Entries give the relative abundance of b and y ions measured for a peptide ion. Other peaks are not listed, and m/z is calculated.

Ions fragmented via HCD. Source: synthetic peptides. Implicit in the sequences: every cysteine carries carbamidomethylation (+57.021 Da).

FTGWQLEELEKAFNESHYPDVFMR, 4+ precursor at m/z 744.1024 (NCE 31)
175.119, 12% (y1)
249.123, 48% (b2)
382.692, 9% (y6²⁺)
453.228, 4% (y3)
464.223, 19% (y7²⁺)
492.224, 6% (b4)
532.753, 12% (y8²⁺)
552.296, 22% (y4)
576.269, 12% (y9²⁺)
620.283, 3% (b5)
640.790, 3% (y10²⁺)
661.652, 3% (y16³⁺)
667.323, 8% (y5)
697.812, 6% (y11²⁺)
704.667, 6% (y17³⁺)
716.859, 3% (b12²⁺)
747.681, 11% (y18³⁺)
764.376, 100% (y6)
771.346, 10% (y12²⁺)
785.376, 25% (y19³⁺)
806.864, 14% (y13²⁺)
828.062, 22% (y20³⁺)
870.912, 16% (y14²⁺)
890.088, 11% (y21³⁺)
909.095, 54% (y22³⁺)
927.439, 31% (y7)
935.433, 14% (y15²⁺)
942.778, 16% (y23³⁺)
991.975, 11% (y16²⁺)
1056.496, 17% (y17²⁺)
1064.498, 6% (y8)
1121.018, 15% (y18²⁺)
1151.530, 5% (y9)
1177.560, 16% (y19²⁺)
1233.579, 6% (b10)
1241.589, 5% (y20²⁺)

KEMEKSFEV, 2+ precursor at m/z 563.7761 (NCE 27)
118.086, 16% (y1)
247.129, 16% (y2)
258.145, 22% (b2)
389.185, 26% (b3)
440.715, 16% (b7²⁺)
505.237, 95% (b8²⁺)
518.228, 29% (b4)
609.324, 29% (y5)
646.323, 26% (b5)
733.355, 11% (b6)
738.367, 23% (y6)
869.407, 97% (y7)
880.423, 34% (b7)
998.450, 100% (y8)
1009.466, 19% (b8)

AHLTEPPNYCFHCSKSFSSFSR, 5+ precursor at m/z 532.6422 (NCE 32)
175.119, 14% (y1)
209.103, 84% (b2)
262.151, 7% (y2)
322.187, 53% (b3)
325.169, 7% (b6²⁺)
409.219, 15% (y3)
423.235, 33% (b4)
443.872, 5% (y11³⁺)
473.243, 6% (y8²⁺)
496.251, 38% (y4)
516.759, 7% (y9²⁺)
546.238, 6% (y13³⁺)
552.278, 100% (b5)
583.283, 65% (y5)
596.774, 34% (y10²⁺)
600.592, 29% (y14³⁺)
638.607, 19% (y15³⁺)
643.951, 5% (b16³⁺)
649.330, 15% (b6)
665.304, 73% (y11²⁺)
665.798, 30% (b11²⁺)
670.958, 74% (y16³⁺)
703.309, 20% (y17³⁺)
730.352, 44% (y6)
738.838, 30% (y12²⁺)
817.384, 66% (y7)
818.853, 43% (y13²⁺)
900.385, 47% (y14²⁺)
945.479, 8% (y8)
957.406, 35% (y15²⁺)
1005.933, 6% (y16²⁺)
1032.511, 14% (y9)
1192.542, 21% (y10)
1329.600, 5% (y11)
1476.669, 6% (y12)

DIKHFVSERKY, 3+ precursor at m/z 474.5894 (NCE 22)
182.081, 16% (y1)
229.118, 15% (b2)
233.642, 9% (y3²⁺)
247.640, 2% (b4²⁺)
310.176, 2% (y2)
321.174, 17% (b5²⁺)
341.680, 8% (y5²⁺)
357.213, 17% (b3)
370.708, 38% (b6²⁺)
391.214, 9% (y6²⁺)
414.224, 26% (b7²⁺)
464.748, 33% (y7²⁺)
466.277, 4% (y3)
478.745, 2% (b8²⁺)
494.272, 17% (b4)
533.277, 61% (y8²⁺)
556.796, 2% (b9²⁺)
595.320, 6% (y4)
597.325, 100% (y9²⁺)
620.844, 14% (b10²⁺)
641.341, 18% (b5)
653.867, 2% (y10²⁺)
682.352, 72% (y5)
740.409, 2% (b6)
781.420, 11% (y6)
928.489, 3% (y7)
956.484, 1% (b8)

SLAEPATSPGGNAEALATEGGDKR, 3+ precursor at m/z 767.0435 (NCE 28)
175.119, 4% (y1)
201.123, 39% (b2)
272.160, 37% (b3)
303.214, 19% (y2)
331.167, 1% (y6²⁺)
381.691, 1% (y7²⁺)
401.203, 15% (b4)
417.209, 1% (y8²⁺)
473.751, 1% (y9²⁺)
475.262, 1% (y4)
509.270, 1% (y10²⁺)
532.284, 6% (y5)
569.293, 1% (b6)
573.791, 1% (y11²⁺)
661.326, 4% (y6)
670.341, 1% (b7)
694.842, 1% (y14²⁺)
723.353, 2% (y15²⁺)
757.373, 1% (b8)
762.374, 9% (y7)
771.879, 57% (y16²⁺)
815.395, 20% (y17²⁺)
833.411, 9% (y8)
865.919, 14% (y18²⁺)
901.437, 8% (y19²⁺)
946.495, 5% (y9)
949.964, 100% (y20²⁺)
1014.485, 3% (y21²⁺)
1017.532, 5% (y10)
1050.004, 5% (y22²⁺)
1146.575, 2% (y11)
1217.612, 1% (y12)
1331.655, 1% (y13)
1445.698, 1% (y15)
1542.751, 6% (y16)